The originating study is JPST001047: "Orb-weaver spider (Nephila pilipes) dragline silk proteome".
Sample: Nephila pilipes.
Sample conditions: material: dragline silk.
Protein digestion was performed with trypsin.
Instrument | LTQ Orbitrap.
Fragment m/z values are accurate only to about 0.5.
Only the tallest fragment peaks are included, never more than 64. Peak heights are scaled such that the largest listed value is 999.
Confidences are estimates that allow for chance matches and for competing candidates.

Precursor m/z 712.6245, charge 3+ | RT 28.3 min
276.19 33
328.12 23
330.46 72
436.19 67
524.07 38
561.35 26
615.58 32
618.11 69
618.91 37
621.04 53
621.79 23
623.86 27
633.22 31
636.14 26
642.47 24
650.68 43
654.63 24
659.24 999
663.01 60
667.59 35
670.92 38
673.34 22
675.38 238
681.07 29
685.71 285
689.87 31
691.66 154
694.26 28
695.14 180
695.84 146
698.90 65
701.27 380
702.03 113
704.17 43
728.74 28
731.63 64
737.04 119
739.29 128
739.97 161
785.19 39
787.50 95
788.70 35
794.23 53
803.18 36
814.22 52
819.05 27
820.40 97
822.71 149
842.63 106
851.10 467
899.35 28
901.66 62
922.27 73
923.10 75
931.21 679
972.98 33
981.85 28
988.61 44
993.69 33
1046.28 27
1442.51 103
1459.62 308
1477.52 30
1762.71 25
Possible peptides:
1) C(+57.02)DC(+57.02)GGNRPM(+15.99)GNNGAPC(+57.02)NIR, 98%
Mods: carbamidomethylation on C1, carbamidomethylation on C3, oxidation on M9 and carbamidomethylation on C16
Calculated monoisotopic mass: 2134.8513 Da
Explained intensity: 61%
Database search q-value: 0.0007
Protein match: Spider venom protein (NPIL_327901, A0A8X6UKS0)
Location: 101-119
Measured neutral mass: 2134.852 Da
Annotated peaks: 276.19 b2 | 330.46 y5 2+ | 436.19 b3 | 561.35 b10 2+ | 642.47 y5-NH3 | 659.24 y5 or y12 2+ | 675.38 b12 2+ | 695.14 b13-H2O 2+ | 704.17 b13 2+ | 737.04 y13 2+ | 739.29 b14 2+ | 787.50 y7 | 788.70 y7 iso1 | 794.23 y14 2+ | 820.40 b7 | 822.71 y15 2+ | 842.63 y16-NH3 2+ | 851.10 y16 2+ | 899.35 b8-H2O | 901.66 y8 | 931.21 y17 2+ | 988.61 y18 2+ | 1459.62 b14-H2O | 1477.52 b14